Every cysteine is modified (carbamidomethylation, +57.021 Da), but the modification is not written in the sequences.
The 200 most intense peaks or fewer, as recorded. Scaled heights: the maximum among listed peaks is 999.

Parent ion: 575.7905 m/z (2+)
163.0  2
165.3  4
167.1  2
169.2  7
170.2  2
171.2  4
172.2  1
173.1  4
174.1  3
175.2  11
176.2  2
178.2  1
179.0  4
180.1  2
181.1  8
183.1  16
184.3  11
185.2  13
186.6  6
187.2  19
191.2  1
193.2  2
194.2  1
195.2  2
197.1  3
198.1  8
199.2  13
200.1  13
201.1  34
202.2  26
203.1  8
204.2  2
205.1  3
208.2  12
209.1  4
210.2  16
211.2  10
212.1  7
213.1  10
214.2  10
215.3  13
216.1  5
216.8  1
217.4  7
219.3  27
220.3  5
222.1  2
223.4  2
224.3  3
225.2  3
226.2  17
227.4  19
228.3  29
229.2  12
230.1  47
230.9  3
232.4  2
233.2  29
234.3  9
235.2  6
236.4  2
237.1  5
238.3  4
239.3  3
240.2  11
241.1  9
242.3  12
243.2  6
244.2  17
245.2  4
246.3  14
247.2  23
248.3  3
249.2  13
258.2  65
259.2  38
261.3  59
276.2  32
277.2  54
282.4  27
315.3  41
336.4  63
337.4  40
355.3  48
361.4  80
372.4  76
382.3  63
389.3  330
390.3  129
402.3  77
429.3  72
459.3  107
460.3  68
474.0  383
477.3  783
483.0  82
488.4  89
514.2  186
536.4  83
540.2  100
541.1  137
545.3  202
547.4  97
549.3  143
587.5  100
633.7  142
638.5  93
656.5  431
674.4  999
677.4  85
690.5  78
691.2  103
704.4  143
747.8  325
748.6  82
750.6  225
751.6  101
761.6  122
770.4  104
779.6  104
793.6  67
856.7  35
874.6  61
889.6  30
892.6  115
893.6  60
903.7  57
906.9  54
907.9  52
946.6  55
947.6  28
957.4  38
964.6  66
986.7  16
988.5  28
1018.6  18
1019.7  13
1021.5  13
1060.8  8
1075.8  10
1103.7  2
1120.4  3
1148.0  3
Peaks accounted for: none
Putative peptide: no confident match
Measured neutral mass: 1149.566 Da

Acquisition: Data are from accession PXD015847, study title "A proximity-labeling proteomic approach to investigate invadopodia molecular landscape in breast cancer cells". The biological source of the sample is Homo sapiens. Digest: trypsin. Instrument of acquisition: LTQ Orbitrap Velos. Fragment masses are of low resolution, good to about 0.5 m/z.